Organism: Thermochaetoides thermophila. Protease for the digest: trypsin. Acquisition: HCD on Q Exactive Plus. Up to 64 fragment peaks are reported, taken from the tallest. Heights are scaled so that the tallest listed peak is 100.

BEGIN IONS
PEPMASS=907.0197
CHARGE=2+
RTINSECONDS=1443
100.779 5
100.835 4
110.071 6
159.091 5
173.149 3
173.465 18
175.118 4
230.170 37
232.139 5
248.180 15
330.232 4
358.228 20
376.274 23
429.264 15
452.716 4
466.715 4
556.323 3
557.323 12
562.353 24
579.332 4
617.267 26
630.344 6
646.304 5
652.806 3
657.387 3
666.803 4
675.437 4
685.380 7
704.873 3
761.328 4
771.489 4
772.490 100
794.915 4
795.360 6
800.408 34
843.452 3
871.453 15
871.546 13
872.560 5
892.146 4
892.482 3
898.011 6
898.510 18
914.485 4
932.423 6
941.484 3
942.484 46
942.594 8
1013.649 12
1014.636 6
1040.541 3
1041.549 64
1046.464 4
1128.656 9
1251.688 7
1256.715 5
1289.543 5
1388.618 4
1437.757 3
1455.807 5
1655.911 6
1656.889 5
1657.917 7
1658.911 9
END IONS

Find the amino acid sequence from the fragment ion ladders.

Precursor: m/z 907.0197; charge: 2+; neutral mass: 1812.025 Da.

y fragments, read from the C-terminus, starting with one water and one proton (19.018):
y1 376.274: +357.256 = K(+229.16)
y2 562.353: +186.079 = W
y3 675.437: +113.084 = L/I
y4 772.490: +97.053 = P
y6 942.594: +170.104 = a mass that would fit A + V, or G + L/I
y(n) 1128.656: +186.062 = a mass that would fit W, or A + D, or E + G
y(n) 1256.715: +128.059 = Q
y(n) 1455.807: +199.092 = a mass that would fit A + Q
End of the y ladder to MH+: 357.23 = Q with the terminal +229.16

Reading the b ions from the N-terminus, with a proton (1.007) as the start:
b1 358.228: +357.221 = Q with the terminal +229.16
b2 429.264: +71.036 = A
b3 557.323: +128.059 = Q
b4 685.380: +128.057 = Q
b5 800.408: +115.028 = D
b7 942.484: +142.076 = a mass that would fit A + A
b8 1041.549: +99.065 = V
b10 1251.688: +210.139 = a mass that would fit L/I + P
b11 1437.757: +186.069 = W
Taking water and the last b ion from MH+ leaves 357.26 = K(+229.16)

Across the two ladders, b 800.408 to the complement of y 942.594: 71.04 = A
Across the two ladders, b 942.484 to the complement of y 942.594: 71.04 = A

The spectrum is assigned to [TMT6plex]-QAQQDAAVPLWK[TMT6plex], calculated mass 1812.030 Da. The steps do not tell L from I, so the letters chosen there are not shown by the ladders.

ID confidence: 0.99
Peak identities: W immonium at 159.09 | tag ion at 230.17 | a1 at 330.23 | b1 at 358.23 | y1 at 376.27 | b2 at 429.26 | y8-NH3 2+ at 556.32 | b3 at 557.32 | y2 at 562.35 | a4 at 657.39 | y3 at 675.44 | b4 at 685.38 | y4 at 772.49 | b5 at 800.41 | precursor-H2O 2+ at 898.01 | precursor-NH3 2+ at 898.51 | a7 at 914.49 | b7 at 942.48 | y6 at 942.59 | b8 at 1041.55 | y8 at 1128.66 | b10 at 1251.69 | y9 at 1256.72 | b11 at 1437.76 | y11 at 1455.81